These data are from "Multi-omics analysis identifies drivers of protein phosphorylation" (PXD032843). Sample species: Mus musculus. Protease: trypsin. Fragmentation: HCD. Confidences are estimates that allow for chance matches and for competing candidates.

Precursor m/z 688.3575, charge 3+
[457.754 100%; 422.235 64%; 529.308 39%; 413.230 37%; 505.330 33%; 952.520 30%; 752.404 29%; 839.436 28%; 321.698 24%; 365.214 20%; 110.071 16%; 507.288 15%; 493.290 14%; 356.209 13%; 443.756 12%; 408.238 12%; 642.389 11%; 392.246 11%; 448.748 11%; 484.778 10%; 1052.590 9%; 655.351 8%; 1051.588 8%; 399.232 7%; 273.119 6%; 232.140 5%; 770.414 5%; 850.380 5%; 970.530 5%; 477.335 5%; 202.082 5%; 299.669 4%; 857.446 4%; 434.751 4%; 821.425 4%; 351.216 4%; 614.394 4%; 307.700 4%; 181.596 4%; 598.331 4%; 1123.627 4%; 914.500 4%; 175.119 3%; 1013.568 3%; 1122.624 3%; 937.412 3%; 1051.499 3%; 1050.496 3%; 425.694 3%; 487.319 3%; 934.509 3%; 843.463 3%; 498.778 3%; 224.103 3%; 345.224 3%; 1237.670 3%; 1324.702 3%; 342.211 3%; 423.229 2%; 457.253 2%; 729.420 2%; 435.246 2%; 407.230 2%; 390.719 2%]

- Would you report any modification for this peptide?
  Yes, namely a TMTpro tag on the N-terminus and phosphorylation on S12.

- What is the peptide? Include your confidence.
  - (tmtpro)-SLHSNAVISPGS(ph)PSLGR (very high, 99%)

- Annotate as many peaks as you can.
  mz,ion
175.119,y1+
232.140,y2+
345.224,y3+
529.308,y5+
850.380,y8+
425.694,y8++
937.412,y9+
1050.496,y10+
392.246,b1+
505.330,b2+
642.389,b3+
321.698,b3++
729.420,b4+
365.214,b4++
843.463,b5+
422.235,b5++
914.500,b6+
457.754,b6++
1013.568,b7+
507.288,b7++
598.331,y6-H3PO4+
299.669,y6-H3PO4++
655.351,y7-H3PO4+
752.404,y8-H3PO4+
839.436,y9-H3PO4+
952.520,y10-H3PO4+
1051.588,y11-H3PO4+
1122.624,y12-H3PO4+
487.319,b2-H2O+
356.209,b4-H2O++
413.230,b5-H2O++
448.748,b6-H2O++
498.778,b7-NH3++
477.335,a2+
614.394,a3+
202.082,internal-SN
273.119,internal-SNA
110.071,immonium H
1051.499,y10+ isotope
1052.590,y11-H3PO4+ isotope
1123.627,y12-H3PO4+ isotope

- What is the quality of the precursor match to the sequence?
  Compared with the calculated m/z (688.3584), the error amounts to -1.3 ppm.